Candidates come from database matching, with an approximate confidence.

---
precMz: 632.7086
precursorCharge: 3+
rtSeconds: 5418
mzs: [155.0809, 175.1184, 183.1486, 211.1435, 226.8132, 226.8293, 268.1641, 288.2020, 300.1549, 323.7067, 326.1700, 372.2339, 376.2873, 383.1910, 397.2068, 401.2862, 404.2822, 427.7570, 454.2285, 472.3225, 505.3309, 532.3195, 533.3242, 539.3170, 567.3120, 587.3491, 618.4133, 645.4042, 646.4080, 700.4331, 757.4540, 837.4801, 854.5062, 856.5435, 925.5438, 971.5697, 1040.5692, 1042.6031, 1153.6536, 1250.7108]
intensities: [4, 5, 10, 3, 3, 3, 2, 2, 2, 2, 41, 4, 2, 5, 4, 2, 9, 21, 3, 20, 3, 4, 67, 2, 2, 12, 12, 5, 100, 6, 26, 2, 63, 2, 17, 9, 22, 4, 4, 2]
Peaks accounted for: 175.1184 [y1], 288.2020 [y2], 401.2862 [y3], 472.3225 [y4], 587.3491 [y5], 700.4331 [y6], 757.4540 [y7], 854.5062 [y8], 427.7570 [y8^2], 925.5438 [y9], 1040.5692 [y10], 1153.6536 [y11], 1250.7108 [y12], 404.2822 [b1], 533.3242 [b2], 646.4080 [b3], 856.5435 [b5], 971.5697 [b6], 1042.6031 [b7], 837.4801 [y8-NH3], 376.2873 [a1], 505.3309 [a2], 618.4133 [a3], 155.0809 [internal PG], 183.1486 [internal IP-CO], 211.1435 [internal IP], 268.1641 [internal PGI], 300.1549 [internal IDA], 326.1700 [internal PID], 383.1910 [internal PGID], 397.2068 [internal PIDA], 454.2285 [internal PGIDA], 567.3120 [internal PGIDAL]
Putative peptide: [TMTpro]-VEIPIDAPGIDALLR
Estimated probability: 0.99
Also possible: none
Formula: C80[13C]7H147N19[15N]2O25 | Monoisotopic mass: 1895.1053 Da | Precursor mass error: -0.7 ppm | Matched intensity: 96% | Bonds covered: 14 of 14 | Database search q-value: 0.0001 | Measured neutral mass: 1895.104 Da

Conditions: Protein cleavage by trypsin. Instrument used: Orbitrap Fusion Lumos.